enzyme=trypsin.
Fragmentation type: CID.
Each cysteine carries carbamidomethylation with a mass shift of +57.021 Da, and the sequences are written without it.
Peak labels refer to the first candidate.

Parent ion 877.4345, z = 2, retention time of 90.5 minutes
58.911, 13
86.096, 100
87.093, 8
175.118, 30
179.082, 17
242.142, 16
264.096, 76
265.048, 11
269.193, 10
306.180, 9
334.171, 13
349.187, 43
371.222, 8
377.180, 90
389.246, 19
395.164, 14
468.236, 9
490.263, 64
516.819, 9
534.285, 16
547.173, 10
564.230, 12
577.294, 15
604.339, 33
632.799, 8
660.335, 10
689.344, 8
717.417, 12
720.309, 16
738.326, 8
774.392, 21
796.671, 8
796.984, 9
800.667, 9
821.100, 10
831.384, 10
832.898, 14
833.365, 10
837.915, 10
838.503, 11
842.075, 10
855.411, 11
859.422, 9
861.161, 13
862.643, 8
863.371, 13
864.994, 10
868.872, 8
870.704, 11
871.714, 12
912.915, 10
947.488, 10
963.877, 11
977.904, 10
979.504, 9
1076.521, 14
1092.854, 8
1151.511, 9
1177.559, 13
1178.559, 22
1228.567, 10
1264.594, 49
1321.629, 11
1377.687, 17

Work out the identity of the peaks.
175.118 -> y1; 389.246 -> y3; 604.339 -> y5; 717.417 -> y6; 947.488 -> y8; 1076.521 -> y9; 1177.559 -> y10; 1264.594 -> y11; 632.799 -> y11++; 1377.687 -> y12; 689.344 -> y12++; 774.392 -> y14++; 264.096 -> b2; 377.180 -> b3; 490.263 -> b4; 577.294 -> b5; 660.335 -> b6-H2O; 179.082 -> a1; 349.187 -> a3; 86.096 -> imm. L/I

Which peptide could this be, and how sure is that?
(carb)-YGILSTEDDISQTLR, very likely, 90%

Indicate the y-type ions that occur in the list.
y1, y3, y5, y6, y8, y9, y10, y11, y12 and y14.

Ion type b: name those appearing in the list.
b2, b3, b4 and b5.

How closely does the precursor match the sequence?
m/z (calc) = 877.4338; error = +0.8 ppm.